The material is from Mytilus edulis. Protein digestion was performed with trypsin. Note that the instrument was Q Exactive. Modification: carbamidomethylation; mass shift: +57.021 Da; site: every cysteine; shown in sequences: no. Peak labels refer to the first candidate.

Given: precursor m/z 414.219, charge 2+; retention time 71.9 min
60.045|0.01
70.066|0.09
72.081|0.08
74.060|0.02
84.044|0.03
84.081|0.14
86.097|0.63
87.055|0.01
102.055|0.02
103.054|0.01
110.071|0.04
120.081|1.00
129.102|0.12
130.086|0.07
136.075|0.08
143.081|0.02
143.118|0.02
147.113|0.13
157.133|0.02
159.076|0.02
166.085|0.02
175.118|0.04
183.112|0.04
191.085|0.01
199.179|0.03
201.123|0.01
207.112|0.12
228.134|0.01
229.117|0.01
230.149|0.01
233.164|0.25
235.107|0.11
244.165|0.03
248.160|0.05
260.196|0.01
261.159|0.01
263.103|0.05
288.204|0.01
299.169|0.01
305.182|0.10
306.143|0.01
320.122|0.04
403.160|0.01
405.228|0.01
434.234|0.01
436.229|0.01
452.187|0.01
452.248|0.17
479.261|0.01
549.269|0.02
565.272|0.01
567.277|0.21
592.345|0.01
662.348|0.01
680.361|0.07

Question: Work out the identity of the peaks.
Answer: y1 +K 147.11 | y2 +T 248.16 | y3 +G 305.18 | y4 +F 452.25 | y5 +D 567.28 | y6 +I 680.36 | b2 +FI 261.16 | y1-18 129.10 | y1-17 130.09 | y2-18 230.15 | y5-18 549.27 | y6-18 662.35 | a2 233.16 | GT internal 159.08 | ID-28 internal 201.12 | ID internal 229.12 | DF-28 internal 235.11 | DF internal 263.10 | FGT internal 306.14 | DFG internal 320.12 | T immonium 74.06 | K-17 immonium 84.08 | L/I immonium 86.10 | F immonium 120.08

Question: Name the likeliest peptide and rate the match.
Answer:
1) FIDFGTK 0.99